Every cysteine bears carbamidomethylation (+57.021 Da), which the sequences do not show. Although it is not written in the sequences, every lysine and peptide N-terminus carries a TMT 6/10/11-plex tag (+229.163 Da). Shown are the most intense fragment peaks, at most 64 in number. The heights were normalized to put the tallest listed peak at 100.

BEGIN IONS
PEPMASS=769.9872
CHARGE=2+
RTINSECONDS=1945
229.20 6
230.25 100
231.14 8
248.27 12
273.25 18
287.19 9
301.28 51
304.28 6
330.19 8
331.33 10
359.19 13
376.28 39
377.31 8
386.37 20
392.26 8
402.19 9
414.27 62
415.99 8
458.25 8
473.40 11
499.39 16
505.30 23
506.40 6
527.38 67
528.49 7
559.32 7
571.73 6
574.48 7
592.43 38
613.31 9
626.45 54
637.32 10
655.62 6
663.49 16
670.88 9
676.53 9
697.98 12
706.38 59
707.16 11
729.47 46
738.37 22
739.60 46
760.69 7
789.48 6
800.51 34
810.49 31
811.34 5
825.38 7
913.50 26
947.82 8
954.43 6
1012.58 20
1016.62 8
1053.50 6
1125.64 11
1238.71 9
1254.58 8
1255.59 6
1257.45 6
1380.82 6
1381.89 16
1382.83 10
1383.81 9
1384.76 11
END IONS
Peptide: ALIVLAHSEK (99%)
Precursor error: +0.1 ppm
Neutral mass: 1537.960 Da
Marked peaks:
- a1, 273.25
- b1, 301.28
- y1-NH3, 359.19
- y1, 376.28
- y1 M+1, 377.31
- a2, 386.37
- b2, 414.27
- a3, 499.39
- y2, 505.30
- y2 M+1, 506.40
- b3, 527.38
- b3 M+1, 528.49
- y3-H2O, 574.48
- y3, 592.43
- b4, 626.45
- y4, 729.47
- b5, 739.60
- y5, 800.51
- b6, 810.49
- b6 M+1, 811.34
- y6, 913.50
- b7, 947.82
- y7, 1012.58
- b8-H2O, 1016.62
- y8, 1125.64
- y9, 1238.71

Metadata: The sample was sourced from Mus musculus. The proteins were cleaved with trypsin. The instrument was Orbitrap Eclipse. Fragment tolerance: 0.5 m/z.